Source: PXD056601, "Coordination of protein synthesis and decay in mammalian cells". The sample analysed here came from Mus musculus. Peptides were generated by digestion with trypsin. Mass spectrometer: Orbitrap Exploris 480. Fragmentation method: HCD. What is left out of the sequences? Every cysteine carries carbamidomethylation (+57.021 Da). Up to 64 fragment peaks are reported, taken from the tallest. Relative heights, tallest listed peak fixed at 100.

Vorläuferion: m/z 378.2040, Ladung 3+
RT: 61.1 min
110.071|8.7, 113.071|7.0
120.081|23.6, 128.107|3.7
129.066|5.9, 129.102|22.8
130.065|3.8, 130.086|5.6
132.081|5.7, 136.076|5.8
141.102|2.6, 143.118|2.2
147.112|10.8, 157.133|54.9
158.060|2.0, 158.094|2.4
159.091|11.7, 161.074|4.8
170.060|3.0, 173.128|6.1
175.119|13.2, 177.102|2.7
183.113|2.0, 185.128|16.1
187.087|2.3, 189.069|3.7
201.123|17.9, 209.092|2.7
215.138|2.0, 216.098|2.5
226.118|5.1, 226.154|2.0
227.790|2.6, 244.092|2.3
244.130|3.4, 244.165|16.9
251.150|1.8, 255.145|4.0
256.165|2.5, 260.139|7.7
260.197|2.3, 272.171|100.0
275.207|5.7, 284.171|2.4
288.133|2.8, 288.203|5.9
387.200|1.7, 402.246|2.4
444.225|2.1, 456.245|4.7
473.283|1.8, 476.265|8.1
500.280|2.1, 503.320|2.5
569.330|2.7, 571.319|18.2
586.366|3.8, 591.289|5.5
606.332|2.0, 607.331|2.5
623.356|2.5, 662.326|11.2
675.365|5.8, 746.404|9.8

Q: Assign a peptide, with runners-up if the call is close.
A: VTWAGDLDKK (confidence 99%)

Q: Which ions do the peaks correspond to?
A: [(129.10, "y1-H2O"), (130.09, "y1-NH3"), (147.11, "y1"), (159.09, "immonium W"), (173.13, "a2"), (183.11, "b2-H2O"), (201.12, "b2"), (275.21, "y2"), (387.20, "b3"), (503.32, "y4"), (675.37, "y6"), (746.40, "y7")]

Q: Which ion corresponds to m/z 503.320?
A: m/z: 503.320 | Ion: y4 | Description: the last 4 residues (LDKK), charge 1+

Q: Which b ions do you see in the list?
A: b2 and b3.

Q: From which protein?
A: Myelin protein zero-like protein 1 (Mpzl1, Q3TEW6), residues 107 to 116.